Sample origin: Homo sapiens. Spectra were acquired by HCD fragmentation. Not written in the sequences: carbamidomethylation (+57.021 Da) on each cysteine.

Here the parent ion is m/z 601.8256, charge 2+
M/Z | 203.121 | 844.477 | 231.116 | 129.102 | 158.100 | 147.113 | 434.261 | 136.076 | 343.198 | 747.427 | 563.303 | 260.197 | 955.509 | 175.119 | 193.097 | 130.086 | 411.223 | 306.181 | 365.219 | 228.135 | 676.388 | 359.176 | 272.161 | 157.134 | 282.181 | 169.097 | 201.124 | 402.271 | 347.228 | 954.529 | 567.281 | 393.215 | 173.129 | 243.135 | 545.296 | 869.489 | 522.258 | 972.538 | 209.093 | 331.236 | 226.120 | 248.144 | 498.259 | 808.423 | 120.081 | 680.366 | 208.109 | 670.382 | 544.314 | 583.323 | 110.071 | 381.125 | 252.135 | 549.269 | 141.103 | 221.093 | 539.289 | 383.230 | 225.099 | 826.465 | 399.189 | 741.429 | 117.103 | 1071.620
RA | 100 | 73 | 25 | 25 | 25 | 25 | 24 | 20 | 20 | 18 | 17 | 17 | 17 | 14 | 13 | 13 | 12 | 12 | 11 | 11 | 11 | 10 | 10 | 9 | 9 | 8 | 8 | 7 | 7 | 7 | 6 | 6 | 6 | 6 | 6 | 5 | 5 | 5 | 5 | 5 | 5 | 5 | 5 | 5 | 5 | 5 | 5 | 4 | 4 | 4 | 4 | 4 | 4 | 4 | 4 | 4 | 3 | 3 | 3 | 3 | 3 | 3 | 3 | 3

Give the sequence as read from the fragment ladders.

Converting the precursor at m/z 601.8256 (2+) to neutral mass gives 1201.637 Da.

y ladder, starting at 19.018 for water plus a proton, read from the C-terminus:
y1 147.113: +128.095 = K
y2 260.197: +113.084 = L/I
y3 347.228: +87.031 = S
y4 434.261: +87.033 = S
y5 563.303: +129.042 = E
y6 676.388: +113.085 = L/I
y7 747.427: +71.039 = A
y8 844.477: +97.050 = P
y9 972.538: +128.061 = Q
Going from the last y ion to the whole peptide (MH+): 230.11 = a mass that would fit E + T, or M + V

b series from the N-terminal end, starting value H+ (1.007):
b2 231.116: +230.109 = a mass that would fit E + T, or M + V
b3 359.176: +128.060 = Q

Sequence with mass gaps: [230.109]QPALESSLK. Mass does not tell L from I, so L stands for either.

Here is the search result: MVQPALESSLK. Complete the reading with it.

230.109 Da is MV, whose residues add up to 230.109.
The whole peptide comes to 1201.638 Da, against 1201.637 measured.

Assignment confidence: confident, 99%
Fragment matches:
mz,ion
203.121,a2
844.477,y8
231.116,b2
129.102,y1-H2O
147.113,y1
434.261,y4
747.427,y7
563.303,y5
260.197,y2
955.509,y9-NH3
130.086,y1-NH3
411.223,int PALE
228.135,int VQ
676.388,y6
359.176,b3
282.181,int PAL
169.097,int PA
201.124,int SL
347.228,y3
954.529,y9-H2O
173.129,int SL-CO
243.135,int LE
545.296,y5-H2O
972.538,y9
226.120,int QP
498.259,int PALES
141.103,int PA-CO
826.465,y8-H2O